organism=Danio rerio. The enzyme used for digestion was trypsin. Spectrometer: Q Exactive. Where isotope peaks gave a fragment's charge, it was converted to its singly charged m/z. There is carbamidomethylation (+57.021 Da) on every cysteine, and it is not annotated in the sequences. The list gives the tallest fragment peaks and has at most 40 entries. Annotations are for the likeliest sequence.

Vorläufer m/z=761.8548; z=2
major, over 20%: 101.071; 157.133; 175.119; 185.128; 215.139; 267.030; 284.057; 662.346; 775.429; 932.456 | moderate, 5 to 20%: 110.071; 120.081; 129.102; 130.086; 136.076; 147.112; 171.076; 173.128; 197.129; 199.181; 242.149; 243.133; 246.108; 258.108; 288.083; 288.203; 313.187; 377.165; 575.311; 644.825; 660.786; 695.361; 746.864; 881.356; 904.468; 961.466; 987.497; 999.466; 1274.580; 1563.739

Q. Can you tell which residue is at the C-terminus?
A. R = arginine.

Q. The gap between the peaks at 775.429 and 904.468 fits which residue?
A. The spacing comes out at 129.039. That corresponds to glutamate (E), residue mass 129.043.

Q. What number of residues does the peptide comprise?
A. The peptide is 14 residues long.

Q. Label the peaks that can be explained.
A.
y1	175.119
y2	288.203
y5	575.311
y6	662.346
y7	775.429
y8	904.468
b2	185.128
b3	242.149
y12-CH4SO	1274.580
y12-H2O(2+)	660.786
a2	157.133
int. SAS	246.108
int. GDD	288.083

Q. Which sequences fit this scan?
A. LAGDDM[+15.9949]EISASELR
Confidence: almost certain

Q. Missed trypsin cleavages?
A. Zero missed sites.